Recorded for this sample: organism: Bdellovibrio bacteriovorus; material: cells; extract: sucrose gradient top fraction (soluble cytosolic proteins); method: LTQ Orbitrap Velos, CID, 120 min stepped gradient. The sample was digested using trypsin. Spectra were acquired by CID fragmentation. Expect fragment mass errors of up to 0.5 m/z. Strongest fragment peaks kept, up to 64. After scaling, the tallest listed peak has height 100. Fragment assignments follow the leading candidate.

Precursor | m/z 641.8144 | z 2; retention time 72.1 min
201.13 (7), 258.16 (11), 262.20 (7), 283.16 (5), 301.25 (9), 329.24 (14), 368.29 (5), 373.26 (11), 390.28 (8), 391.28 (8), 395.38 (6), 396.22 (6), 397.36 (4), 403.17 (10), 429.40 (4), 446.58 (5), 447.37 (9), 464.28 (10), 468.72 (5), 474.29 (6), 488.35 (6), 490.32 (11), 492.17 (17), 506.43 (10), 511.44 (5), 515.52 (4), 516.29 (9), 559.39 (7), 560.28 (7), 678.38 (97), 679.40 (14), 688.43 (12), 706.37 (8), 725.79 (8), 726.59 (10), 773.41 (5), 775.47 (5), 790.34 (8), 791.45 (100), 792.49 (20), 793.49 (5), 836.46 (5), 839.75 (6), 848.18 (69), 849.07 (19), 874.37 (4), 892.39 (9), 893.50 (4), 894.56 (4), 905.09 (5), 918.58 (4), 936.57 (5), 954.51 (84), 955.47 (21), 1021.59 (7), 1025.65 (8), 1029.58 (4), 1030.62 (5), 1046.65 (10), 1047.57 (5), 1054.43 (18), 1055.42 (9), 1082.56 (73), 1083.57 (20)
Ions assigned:
262.20,y2
391.28,y3
490.32,y4
678.38,y6
791.45,y7
396.22,y7 2+
954.51,y8
1025.65,y9
1082.56,y10
201.13,b2
258.16,b3
329.24,b4
492.17,b5
706.37,b7
892.39,b9
1021.59,b10
373.26,y3-H2O
559.39,y5-H2O
560.28,y5-NH3
773.41,y7-H2O
936.57,y8-H2O
474.29,b5-H2O
688.43,b7-H2O
775.47,b8-H2O
874.37,b9-H2O
301.25,a4
464.28,a5
679.40,y6 isotope
792.49,y7 isotope
893.50,b9 isotope
955.47,y8 isotope
1083.57,y10 isotope
Candidate sequences:
1. AEGAYLTSVEDK [confident, 99%]
Molecular formula: C55H87N13O22; Share of listed intensity explained: 68%; From protein: Glutamate-1-semialdehyde 2,1-aminomutase (hemL, Q6MHT9); Protein positions: 41-52; Protein's organism: Bdellovibrio bacteriovorus